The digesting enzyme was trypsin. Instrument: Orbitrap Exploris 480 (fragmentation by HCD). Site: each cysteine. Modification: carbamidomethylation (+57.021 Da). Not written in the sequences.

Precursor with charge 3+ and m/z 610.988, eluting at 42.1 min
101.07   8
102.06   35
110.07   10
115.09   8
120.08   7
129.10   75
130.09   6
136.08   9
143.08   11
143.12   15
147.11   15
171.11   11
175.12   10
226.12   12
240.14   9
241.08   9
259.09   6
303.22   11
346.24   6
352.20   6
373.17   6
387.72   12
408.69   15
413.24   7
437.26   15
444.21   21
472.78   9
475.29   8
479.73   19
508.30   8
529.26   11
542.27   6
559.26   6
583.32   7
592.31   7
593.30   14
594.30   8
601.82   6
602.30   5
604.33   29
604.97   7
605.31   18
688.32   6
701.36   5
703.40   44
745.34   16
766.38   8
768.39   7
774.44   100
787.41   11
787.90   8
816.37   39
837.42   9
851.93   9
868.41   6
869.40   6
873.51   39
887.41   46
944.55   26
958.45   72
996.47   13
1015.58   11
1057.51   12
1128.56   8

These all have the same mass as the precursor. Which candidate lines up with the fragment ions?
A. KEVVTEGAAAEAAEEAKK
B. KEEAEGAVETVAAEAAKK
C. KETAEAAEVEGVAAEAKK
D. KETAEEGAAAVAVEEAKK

D, peptide KETAEEGAAAVAVEEAKK. Counting the matched b and y ions gives 6 for A, 4 for B, 7 for C and 29 for D.

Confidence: 99%
Peak identities: 147.11 [y1] | 346.24 [y3] | 475.29 [y4] | 604.33 [y5] | 703.40 [y6] | 352.20 [y6++] | 774.44 [y7] | 387.72 [y7++] | 873.51 [y8] | 437.26 [y8++] | 944.55 [y9] | 472.78 [y9++] | 1015.58 [y10] | 508.30 [y10++] | 701.36 [y14++] | 787.41 [y16++] | 851.93 [y17++] | 688.32 [b6] | 745.34 [b7] | 373.17 [b7++] | 816.37 [b8] | 408.69 [b8++] | 887.41 [b9] | 444.21 [b9++] | 958.45 [b10] | 479.73 [b10++] | 1057.51 [b11] | 529.26 [b11++] | 1128.56 [b12] | 129.10 [y1-H2O] | 130.09 [y1-NH3] | 240.14 [b2-H2O] | 869.40 [b9-H2O] | 605.31 [parent-NH3+++] | 115.09 [internal AA-CO] | 143.08 [internal AA] | 143.12 [internal AV-CO] | 171.11 [internal AV] | 241.08 [internal EE-H2O] | 259.09 [internal EE] | 102.06 [imm. E]